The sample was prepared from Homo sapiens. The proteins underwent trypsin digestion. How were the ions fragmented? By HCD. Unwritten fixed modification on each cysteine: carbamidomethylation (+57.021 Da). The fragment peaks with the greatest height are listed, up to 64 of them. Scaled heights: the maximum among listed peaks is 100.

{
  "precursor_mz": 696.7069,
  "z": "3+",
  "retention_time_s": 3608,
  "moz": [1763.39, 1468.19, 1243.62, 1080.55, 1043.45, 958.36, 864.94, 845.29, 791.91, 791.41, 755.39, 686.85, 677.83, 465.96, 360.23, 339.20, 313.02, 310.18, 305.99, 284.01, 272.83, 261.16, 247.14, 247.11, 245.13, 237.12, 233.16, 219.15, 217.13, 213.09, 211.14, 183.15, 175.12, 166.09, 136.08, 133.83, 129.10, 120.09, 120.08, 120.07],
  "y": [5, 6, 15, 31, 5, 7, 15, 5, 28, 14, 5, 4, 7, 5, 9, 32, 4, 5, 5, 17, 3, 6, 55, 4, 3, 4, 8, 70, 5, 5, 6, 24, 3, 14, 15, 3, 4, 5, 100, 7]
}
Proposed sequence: FVIFPIQYPDIWKMYK [highly likely]
Mods: none
Molecular formula: C106H150N20O22S
Precursor error: +1.6 ppm
Source protein: Ribonucleoside-diphosphate reductase subunit M2 B (RRM2B, Q7LG56)
Taxon: Homo sapiens
Observed mass: 2087.099 Da
Peak assignments: y2 310.18, y5 755.39, y8 1080.55, y9 1243.62, y12++ 791.41, y13++ 864.94, b2 247.14, b3 360.23, y1-H2O 129.10, y10-NH3++ 677.83, a2 219.15, int(PI-CO) 183.15, int(PI) 211.14, int(PD) 213.09, int(FP-CO) 217.13, int(IF-CO) 233.16, int(FP) 245.13, int(IF) 261.16, int(PIQ) 339.20, F immonium 120.08, Y immonium 136.08